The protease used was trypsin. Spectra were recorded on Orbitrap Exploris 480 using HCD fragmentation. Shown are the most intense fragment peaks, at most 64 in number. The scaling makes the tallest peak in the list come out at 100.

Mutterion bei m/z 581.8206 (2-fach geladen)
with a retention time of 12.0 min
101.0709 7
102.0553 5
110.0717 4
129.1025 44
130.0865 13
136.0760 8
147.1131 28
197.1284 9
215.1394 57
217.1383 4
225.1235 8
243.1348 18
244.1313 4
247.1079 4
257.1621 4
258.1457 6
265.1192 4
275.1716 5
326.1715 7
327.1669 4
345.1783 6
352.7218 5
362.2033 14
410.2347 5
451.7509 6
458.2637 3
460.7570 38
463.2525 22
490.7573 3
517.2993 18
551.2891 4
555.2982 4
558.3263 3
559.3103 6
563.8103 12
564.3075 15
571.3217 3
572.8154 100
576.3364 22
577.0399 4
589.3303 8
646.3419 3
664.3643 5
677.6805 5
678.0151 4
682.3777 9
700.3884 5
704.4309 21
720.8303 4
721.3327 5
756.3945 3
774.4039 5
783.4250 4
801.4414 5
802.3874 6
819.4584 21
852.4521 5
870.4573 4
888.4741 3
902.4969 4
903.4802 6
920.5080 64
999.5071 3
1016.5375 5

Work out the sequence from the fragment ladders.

The precursor ion (m/z 581.8206, charge 2+) has a neutral mass of 1161.627 Da.

For the y series, read from the C-terminus and start from water plus a proton (19.018):
y1 147.1131: +128.0953 = K
y2 275.1716: +128.0585 = Q
y3 362.2033: +87.0317 = S
y4 463.2525: +101.0492 = T
y5 576.3364: +113.0839 = L/I
y6 704.4309: +128.0945 = K
y7 819.4584: +115.0275 = D
y8 920.5080: +101.0496 = T
Final y -> MH+: 242.13 = a gap that could be E + L/I, or K + N

Series: b; read from: N-terminus; start: a proton (1.007):
b2 243.1348: +242.1275 = a gap that could be E + L/I, or K + N
b(n) 700.3884: +457.2536 = an unread stretch
b(n) 801.4414: +101.0530 = T
b(n) 888.4741: +87.0327 = S
b(n) 1016.5375: +128.0634 = Q
Step from the last b ion to MH+ less water: 128.09 = K

Partial sequence: (242.1275 Da)TDKLTSQK. Read L as L or I.

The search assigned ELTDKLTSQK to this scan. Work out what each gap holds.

Gap 242.1275 -> EL (242.127)
Total: 1161.624 Da calculated, 1161.627 Da from the precursor.

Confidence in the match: near certain, 99%
Peak identities: p-H2O++ at 572.8154; y8+ at 920.5080; a2+ at 215.1394; y1-H2O+ at 129.1025; y8++ at 460.7570; y1+ at 147.1131; y5+ at 576.3364; y4+ at 463.2525; y6+ at 704.4309; y7+ at 819.4584; y9++ at 517.2993; b2+ at 243.1348; y3+ at 362.2033; y1-NH3+ at 130.0865; b6-H2O+ at 682.3777; b2-H2O+ at 225.1235; b3-H2O+ at 326.1715; immonium Q at 101.0709; y2-NH3+ at 258.1457; y3-NH3+ at 345.1783; y5-NH3+ at 559.3103; y8-NH3+ at 903.4802; y8-H2O++ at 451.7509; a1+ at 102.0553; y7++ at 410.2347; b6+ at 700.3884; b9+ at 1016.5375; y6++ at 352.7218; b7+ at 801.4414; y2+ at 275.1716; b7-H2O+ at 783.4250; DK internal at 244.1313; y2-H2O+ at 257.1621; b8-H2O+ at 870.4573; y8-H2O+ at 902.4969; b8+ at 888.4741; LTDK internal at 458.2637; b9-NH3+ at 999.5071; y5-H2O+ at 558.3263